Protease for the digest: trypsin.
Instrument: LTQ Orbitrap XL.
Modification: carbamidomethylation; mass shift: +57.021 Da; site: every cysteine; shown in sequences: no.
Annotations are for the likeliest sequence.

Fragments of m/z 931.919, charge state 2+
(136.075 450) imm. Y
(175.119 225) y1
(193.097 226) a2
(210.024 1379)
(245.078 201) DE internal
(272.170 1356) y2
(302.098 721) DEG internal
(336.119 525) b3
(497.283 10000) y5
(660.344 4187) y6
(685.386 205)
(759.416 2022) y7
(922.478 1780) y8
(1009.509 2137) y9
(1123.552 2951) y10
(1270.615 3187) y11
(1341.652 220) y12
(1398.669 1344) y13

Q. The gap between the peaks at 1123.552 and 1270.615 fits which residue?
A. The residue matching the gap of 147.063 is phenylalanine (F), residue mass 147.068.

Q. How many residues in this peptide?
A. Its length is 17 residues.

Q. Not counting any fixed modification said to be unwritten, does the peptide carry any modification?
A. No, nothing to report.

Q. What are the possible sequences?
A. {"GYDEGAFNSYVYPGAPR": 0.99}

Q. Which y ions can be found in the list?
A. y1, y2, y5, y6, y7, y8, y9, y10, y11, y12 and y13.

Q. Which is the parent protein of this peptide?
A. Metal-pseudopaline receptor CntO (PP_3155, Q88I46), residues 683 to 699.